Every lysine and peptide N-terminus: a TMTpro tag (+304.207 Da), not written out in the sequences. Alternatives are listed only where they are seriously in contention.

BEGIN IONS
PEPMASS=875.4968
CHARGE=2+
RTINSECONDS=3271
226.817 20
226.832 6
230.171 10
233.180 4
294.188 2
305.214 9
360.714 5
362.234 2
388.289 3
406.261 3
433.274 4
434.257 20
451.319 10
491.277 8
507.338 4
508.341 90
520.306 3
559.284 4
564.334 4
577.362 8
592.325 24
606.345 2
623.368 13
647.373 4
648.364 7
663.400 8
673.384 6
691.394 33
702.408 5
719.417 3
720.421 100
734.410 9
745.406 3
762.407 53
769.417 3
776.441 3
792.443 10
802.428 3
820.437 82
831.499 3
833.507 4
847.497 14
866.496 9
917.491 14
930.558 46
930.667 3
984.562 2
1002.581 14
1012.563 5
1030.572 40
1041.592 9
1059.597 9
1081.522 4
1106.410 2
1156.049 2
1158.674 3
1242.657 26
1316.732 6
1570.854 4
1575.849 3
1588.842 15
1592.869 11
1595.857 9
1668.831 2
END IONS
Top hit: EGTVEPLPN(deam)GK (confidence 0.99)
Modified residues: deamidation on N9
Calculated mass: 1748.9806 Da
Error: -0.9 ppm
Stretches of unproven order: none
Explained peaks:
ion	m/z
intact tag	305.21
a1	406.26
b1	434.26
y1	451.32
b2	491.28
y2	508.34
a3	564.33
b3	592.33
y3-NH3	606.35
y3	623.37
a4	663.40
b4-H2O	673.38
b4	691.39
y4-H2O	702.41
y4	720.42
a5	792.44
b5-H2O	802.43
b5	820.44
y5	833.51
p-H2O++	866.50
b6	917.49
y6	930.56
a7	1002.58
b7-H2O	1012.56
b7	1030.57
y7-H2O	1041.59
y7	1059.60
y8	1158.67
b9	1242.66
y10	1316.73

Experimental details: Proteins were digested with trypsin. The instrument used was Orbitrap Fusion Lumos.